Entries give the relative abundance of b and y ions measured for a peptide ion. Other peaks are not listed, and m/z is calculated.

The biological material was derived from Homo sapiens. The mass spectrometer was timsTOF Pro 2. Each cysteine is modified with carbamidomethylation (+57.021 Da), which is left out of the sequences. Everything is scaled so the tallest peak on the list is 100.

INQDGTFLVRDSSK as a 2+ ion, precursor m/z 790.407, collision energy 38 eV
321.177(100) = y3
528.241(65) = b5
592.305(81) = y5
776.357(32) = b7
804.457(51) = y7
951.526(52) = y8
1052.573(38) = y9
1109.595(43) = y10
1224.622(41) = y11
1259.638(57) = b11
1352.680(20) = y12
1466.723(38) = y13

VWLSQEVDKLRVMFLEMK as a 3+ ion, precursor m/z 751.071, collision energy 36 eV
278.153(87) = y2
286.155(96) = b2
399.239(67) = b3
486.271(79) = b4
667.348(36) = y5
705.386(76) = y11(2+)
743.372(32) = b6
754.920(6) = y12(2+)
792.932(74) = b13(2+)
798.389(27) = y6
819.441(66) = y13(2+)
866.466(62) = b14(2+)
883.471(48) = y14(2+)
897.457(6) = y7
926.987(43) = y15(2+)
983.529(100) = y16(2+)
987.529(52) = b16(2+)

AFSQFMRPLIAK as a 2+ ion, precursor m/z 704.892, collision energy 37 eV
306.145(73) = b3
331.234(43) = y3
434.203(40) = b4
541.371(61) = y5
697.472(50) = y6
828.512(47) = y7
868.413(50) = b7
975.581(34) = y8
1078.550(61) = b9
1190.671(43) = y10
1191.634(41) = b10
1262.671(100) = b11

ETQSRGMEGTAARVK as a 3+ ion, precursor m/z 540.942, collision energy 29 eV
351.716(45) = y7(2+)
473.319(52) = y4
544.357(99) = y5
645.404(49) = y6
695.865(100) = y13(2+)
702.426(24) = y7
746.388(47) = y14(2+)
790.351(39) = b7
831.468(24) = y8

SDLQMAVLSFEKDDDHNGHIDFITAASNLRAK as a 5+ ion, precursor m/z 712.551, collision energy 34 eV
415.746(66) = y8(2+)
444.209(68) = b4
487.335(39) = y4
601.378(34) = y5
688.410(66) = y6
759.447(100) = y7
830.484(74) = y8
858.439(20) = b8
931.532(26) = y9
1044.616(59) = y10
1169.580(48) = y21(2+)

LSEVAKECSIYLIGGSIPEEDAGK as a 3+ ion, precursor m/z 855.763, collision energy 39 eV
390.198(4) = y4
500.271(21) = b5
559.282(39) = b10(2+)
586.793(52) = y12(2+)
640.813(75) = b11(2+)
643.335(64) = y13(2+)
648.284(37) = y6
697.355(54) = b12(2+)
745.336(62) = y7
753.897(51) = b13(2+)
757.409(100) = b7
781.409(61) = y15(2+)
782.408(42) = b14(2+)
810.919(22) = b15(2+)
854.435(31) = b16(2+)
858.420(54) = y8
917.440(19) = b8
945.452(34) = y9
1002.474(38) = y10
1004.472(48) = b9
1059.495(94) = y11
1117.556(4) = b10
1172.579(25) = y12
1280.619(14) = b11
1393.703(15) = b12
1448.727(10) = y14

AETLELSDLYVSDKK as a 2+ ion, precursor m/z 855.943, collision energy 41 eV
302.135(60) = b3
415.219(40) = b4
477.267(100) = y4
544.261(15) = b5
576.335(31) = y5
657.345(63) = b6
739.398(52) = y6
744.377(63) = b7
852.483(77) = y7
859.404(55) = b8
967.509(73) = y8
1054.542(56) = y9
1135.552(43) = b10
1167.626(57) = y10
1234.620(16) = b11
1296.668(35) = y11
1409.752(48) = y12
1510.800(58) = y13
1564.774(26) = b14

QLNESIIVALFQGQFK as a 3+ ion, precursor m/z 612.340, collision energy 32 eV
242.150(99) = b2
469.758(100) = y8(2+)
479.261(69) = y4
485.235(99) = b4
572.267(58) = b5
607.320(77) = y5
685.352(87) = b6
754.388(88) = y6
798.436(50) = b7
867.472(93) = y7
897.504(47) = b8
938.509(40) = y8
968.541(49) = b9
1037.578(47) = y9
1081.625(42) = b10
1150.662(30) = y10

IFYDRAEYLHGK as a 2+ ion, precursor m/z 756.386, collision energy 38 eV
341.193(82) = y3
454.277(96) = y4
695.351(100) = b5
973.521(86) = y8
1058.494(87) = b8
1171.578(29) = b9

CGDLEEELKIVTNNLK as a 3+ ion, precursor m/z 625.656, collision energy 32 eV
333.086(48) = b3
401.245(44) = y7(2+)
446.170(40) = b4
465.293(69) = y8(2+)
488.283(17) = y4
521.835(35) = y9(2+)
575.213(25) = b5
586.356(76) = y10(2+)
589.330(95) = y5
594.284(27) = b10(2+)
643.818(40) = b11(2+)
650.877(50) = y11(2+)
688.399(100) = y6
704.256(27) = b6
715.398(79) = y12(2+)
771.940(34) = y13(2+)
801.483(97) = y7
829.454(41) = y14(2+)
833.298(26) = b7
857.965(66) = y15(2+)
929.578(10) = y8
946.382(39) = b8
1042.662(14) = y9
1074.477(17) = b9
1171.704(18) = y10

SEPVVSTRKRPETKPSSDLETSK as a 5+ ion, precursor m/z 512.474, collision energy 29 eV
335.193(91) = y3
464.235(60) = y4
482.235(77) = y9(2+)
577.319(100) = y5
692.346(51) = y6
779.378(89) = y7
866.410(57) = y8
963.463(63) = y9

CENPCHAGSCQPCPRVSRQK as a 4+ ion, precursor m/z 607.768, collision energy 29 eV
290.081(46) = b2
404.123(52) = b3
564.309(60) = y9(2+)
587.197(34) = b10(2+)
661.207(46) = b5
708.353(100) = y11(2+)
780.380(62) = y13(2+)
815.899(42) = y14(2+)
884.428(61) = y15(2+)